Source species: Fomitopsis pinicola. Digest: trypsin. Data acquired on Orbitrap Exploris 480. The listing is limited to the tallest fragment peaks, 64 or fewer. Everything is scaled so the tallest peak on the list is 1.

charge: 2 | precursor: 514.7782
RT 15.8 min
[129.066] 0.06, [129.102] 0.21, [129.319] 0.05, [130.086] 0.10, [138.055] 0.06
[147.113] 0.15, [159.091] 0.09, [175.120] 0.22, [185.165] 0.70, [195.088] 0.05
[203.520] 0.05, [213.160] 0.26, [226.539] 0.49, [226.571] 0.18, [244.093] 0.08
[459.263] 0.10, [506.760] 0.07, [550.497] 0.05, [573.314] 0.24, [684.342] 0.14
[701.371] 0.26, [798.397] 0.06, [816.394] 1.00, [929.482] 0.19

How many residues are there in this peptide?
9 residues.

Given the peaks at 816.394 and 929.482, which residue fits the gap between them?
The gap comes to 113.088. The residue that fits is leucine or isoleucine (L/I), residue mass 113.084.

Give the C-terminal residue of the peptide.
It is arginine (R).

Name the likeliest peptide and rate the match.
{"VLDQNGQVR": "high"}

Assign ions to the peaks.
816.394: y7
185.165: a2
213.160: b2
701.371: y6
573.314: y5
175.120: y1
929.482: y8
684.342: y6-NH3
459.263: y4
244.093: int. DQ
798.397: y7-H2O